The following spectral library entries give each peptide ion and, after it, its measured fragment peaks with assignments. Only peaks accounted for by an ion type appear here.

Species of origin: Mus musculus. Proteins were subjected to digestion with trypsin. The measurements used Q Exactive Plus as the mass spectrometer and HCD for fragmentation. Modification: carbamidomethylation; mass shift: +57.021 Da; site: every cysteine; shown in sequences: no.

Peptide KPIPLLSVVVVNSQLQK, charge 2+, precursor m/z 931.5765
1. 129.10: 56 [y1-H2O+]
2. 130.09: 12 [y1-NH3+]
3. 147.11: 22 [y1+]
4. 183.15: 22 [PI-CO internal]
5. 211.14: 24 [PI internal]
6. 226.15: 18 [b2+]
7. 257.16: 12 [y2-H2O+]
8. 258.14: 21 [y2-NH3+]
9. 275.17: 14 [y2+]
10. 321.23: 83 [b3-H2O+]
11. 322.21: 11 [b3-NH3+]
12. 324.23: 14 [IPL internal]
13. 339.24: 100 [b3+]
14. 388.25: 17 [y3+]
15. 603.35: 13 [y5+]
16. 609.40: 12 [PLLSVV internal]
17. 662.46: 20 [b6+]
18. 717.39: 24 [y6+]
19. 816.46: 23 [y7+]
20. 848.56: 13 [b8+]
21. 915.53: 24 [y8+]
22. 922.58: 20 [p-H2O++]
23. 923.07: 28 [p-NH3++]
24. 947.63: 20 [b9+]
25. 1014.60: 29 [y9+]
26. 1046.70: 27 [b10+]
27. 1145.76: 22 [b11+]
28. 1200.69: 38 [y11+]
29. 1313.78: 17 [y12+]
30. 1523.91: 94 [y14+]
How sure: 0.99

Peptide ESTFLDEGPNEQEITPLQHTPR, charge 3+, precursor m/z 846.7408
1. 175.12: 11 [y1+]
2. 199.07: 12 [b2-H2O+]
3. 212.10: 8 [PN internal]
4. 217.08: 5 [b2+]
5. 221.13: 18 [TF-CO internal]
6. 240.10: 6 [EQ-H2O internal]
7. 249.12: 13 [TF internal]
8. 258.11: 14 [EQ internal]
9. 272.17: 25 [y2+]
10. 300.12: 37 [b3-H2O+]
11. 318.13: 10 [b3+]
12. 341.14: 7 [PNE internal]
13. 373.22: 17 [y3+]
14. 398.17: 6 [EGPN internal]
15. 424.74: 10 [y7++]
16. 447.19: 24 [b4-H2O+]
17. 510.28: 22 [y4+]
18. 560.27: 6 [b5-H2O+]
19. 598.24: 6 [PNEQE internal]
20. 638.34: 18 [y5+]
21. 830.43: 19 [y14++]
22. 848.47: 100 [y7+]
23. 858.93: 26 [y15++]
24. 914.46: 8 [y16-H2O++]
25. 914.95: 11 [y16-NH3++]
26. 923.45: 12 [y16++]
27. 949.52: 67 [y8+]
28. 972.46: 11 [y17-NH3++]
29. 980.97: 24 [y17++]
30. 1037.51: 17 [y18++]
31. 1062.60: 36 [y9+]
32. 1191.65: 33 [y10+]
33. 1302.68: 7 [y11-NH3+]
34. 1319.71: 24 [y11+]
35. 1448.75: 9 [y12+]
How sure: 0.99

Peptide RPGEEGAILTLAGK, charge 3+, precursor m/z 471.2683
1. 102.06: 23 [imm. E]
2. 129.10: 81 [y1-H2O+]
3. 130.09: 17 [y1-NH3+]
4. 147.11: 28 [y1+]
5. 186.12: 8 [y2-H2O+]
6. 204.13: 34 [y2+]
7. 275.17: 45 [y3+]
8. 349.17: 10 [b7++]
9. 388.26: 22 [y4+]
10. 440.22: 10 [b4+]
11. 489.30: 54 [y5+]
12. 569.26: 9 [b5+]
13. 584.38: 8 [y6-H2O+]
14. 602.39: 57 [y6+]
15. 626.29: 45 [b6+]
16. 669.33: 50 [a7+]
17. 697.32: 100 [b7+]
18. 715.47: 14 [y7+]
19. 782.41: 26 [a8+]
20. 810.41: 35 [b8+]
How sure: 0.99

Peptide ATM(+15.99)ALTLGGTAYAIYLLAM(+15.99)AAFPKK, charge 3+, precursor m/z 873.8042
1. 187.14: 13 [LT-CO internal]
2. 191.08: 14 [M(+15.99)A-CO internal]
3. 215.14: 10 [LT internal]
4. 219.08: 36 [M(+15.99)A internal]
5. 226.15: 41 [PK internal]
6. 275.21: 13 [y2+]
7. 287.14: 13 [GGTA internal]
8. 302.12: 39 [b3-H2O+]
9. 320.13: 76 [b3+]
10. 332.16: 28 [M(+15.99)AL internal]
11. 363.17: 14 [a4+]
12. 372.26: 100 [y3+]
13. 373.15: 16 [b4-H2O+]
14. 391.16: 86 [b4+]
15. 433.21: 13 [TM(+15.99)AL internal]
16. 476.26: 21 [a5+]
17. 486.24: 17 [b5-H2O+]
18. 504.25: 24 [b5+]
19. 519.33: 48 [y4+]
20. 587.28: 33 [b6-H2O+]
21. 590.37: 16 [y5+]
22. 605.29: 11 [b6+]
23. 661.41: 20 [y6+]
24. 700.37: 15 [b7-H2O+]
25. 744.44: 15 [y7-CH4SO+]
26. 808.44: 35 [y7+]
27. 815.48: 30 [y8-CH4SO+]
28. 879.47: 67 [y8+]
29. 928.56: 32 [y9-CH4SO+]
30. 951.52: 11 [y18++]
31. 952.01: 16 [y18++ isotope]
32. 992.56: 61 [y9+]
33. 1041.65: 28 [y10-CH4SO+]
34. 1105.64: 52 [y10+]
35. 1204.71: 60 [y11-CH4SO+]
36. 1268.71: 95 [y11+]
37. 1317.80: 32 [y12-CH4SO+]
38. 1381.79: 50 [y12+]
39. 1388.83: 31 [y13-CH4SO+]
40. 1452.83: 47 [y13+]
41. 1615.89: 31 [y14+]
42. 1686.94: 13 [y15+]
How sure: 0.98